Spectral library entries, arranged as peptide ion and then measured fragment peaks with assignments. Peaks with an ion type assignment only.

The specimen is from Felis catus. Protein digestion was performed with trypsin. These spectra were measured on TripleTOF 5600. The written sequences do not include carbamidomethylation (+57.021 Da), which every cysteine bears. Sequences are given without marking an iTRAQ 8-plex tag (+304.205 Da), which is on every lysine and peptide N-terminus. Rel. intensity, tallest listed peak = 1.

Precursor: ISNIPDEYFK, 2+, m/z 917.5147
1834.02: 1.000 = p
1416.72: 0.058 = y9
1215.63: 0.054 = y7
1102.56: 0.274 = y6
1085.56: 0.051 = y6-NH3
1073.59: 0.053 = b7
1005.53: 0.050 = y5
944.53: 0.070 = b6
908.49: 0.093 = p-H2O++
890.50: 0.156 = y4
872.48: 0.069 = y4-H2O
761.43: 0.063 = y3
732.46: 0.185 = b4
619.36: 0.278 = b3
598.39: 0.053 = y2
591.37: 0.074 = a3
451.31: 0.204 = y1
418.29: 0.261 = b1
305.21: 0.219 = tag ion
136.07: 0.058 = imm(Y)
Certainty: secure, 99%

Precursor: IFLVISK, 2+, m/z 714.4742
1010.65: 0.394 = y6
890.62: 0.167 = b5
777.51: 0.362 = b4
750.50: 0.209 = y4
678.44: 0.340 = b3
651.43: 0.274 = y3
565.37: 0.733 = b2
538.34: 0.274 = y2
537.37: 0.131 = a2
451.31: 0.550 = y1
418.29: 1.000 = b1
390.30: 0.261 = a1
305.21: 0.394 = tag ion
Certainty: secure, 99%